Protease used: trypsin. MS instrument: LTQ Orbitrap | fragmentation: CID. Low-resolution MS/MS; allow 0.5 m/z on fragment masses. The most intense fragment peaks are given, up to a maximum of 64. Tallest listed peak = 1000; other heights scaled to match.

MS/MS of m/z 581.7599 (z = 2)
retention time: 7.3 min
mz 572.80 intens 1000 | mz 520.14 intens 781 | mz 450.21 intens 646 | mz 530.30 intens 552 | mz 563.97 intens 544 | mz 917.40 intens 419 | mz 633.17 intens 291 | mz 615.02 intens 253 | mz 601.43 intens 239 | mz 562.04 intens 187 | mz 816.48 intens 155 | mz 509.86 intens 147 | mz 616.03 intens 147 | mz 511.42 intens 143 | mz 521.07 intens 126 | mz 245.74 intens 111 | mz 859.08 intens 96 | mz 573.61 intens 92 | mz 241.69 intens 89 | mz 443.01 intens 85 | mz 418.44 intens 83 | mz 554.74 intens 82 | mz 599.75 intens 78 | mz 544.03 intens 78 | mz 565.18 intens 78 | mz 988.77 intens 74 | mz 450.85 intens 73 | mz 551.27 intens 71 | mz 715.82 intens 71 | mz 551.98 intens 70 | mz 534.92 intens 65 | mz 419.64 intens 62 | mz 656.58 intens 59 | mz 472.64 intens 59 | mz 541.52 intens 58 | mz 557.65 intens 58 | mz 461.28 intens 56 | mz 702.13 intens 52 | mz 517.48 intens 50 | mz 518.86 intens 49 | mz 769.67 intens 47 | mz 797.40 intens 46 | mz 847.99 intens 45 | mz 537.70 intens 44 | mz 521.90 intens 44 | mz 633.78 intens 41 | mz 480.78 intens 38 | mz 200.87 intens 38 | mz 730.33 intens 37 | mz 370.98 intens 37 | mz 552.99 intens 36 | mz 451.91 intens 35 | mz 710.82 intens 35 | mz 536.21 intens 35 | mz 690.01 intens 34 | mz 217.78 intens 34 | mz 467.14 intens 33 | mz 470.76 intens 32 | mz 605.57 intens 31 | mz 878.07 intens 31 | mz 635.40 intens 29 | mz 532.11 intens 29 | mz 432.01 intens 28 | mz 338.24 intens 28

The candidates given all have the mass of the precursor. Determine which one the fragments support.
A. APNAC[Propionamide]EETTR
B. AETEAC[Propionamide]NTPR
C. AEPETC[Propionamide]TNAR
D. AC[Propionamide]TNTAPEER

D, that is, AC[Propionamide]TNTAPEER.

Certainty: near certain, 99%
Ion assignments:
245.74  b2
443.01  b4-H2O
450.21  y8-H2O 2+
461.28  b4
530.30  y4
562.04  b5
572.80  parent-H2O 2+
601.43  y5
615.02  b6-H2O
633.17  b6
730.33  b7
816.48  y7
859.08  b8
917.40  y8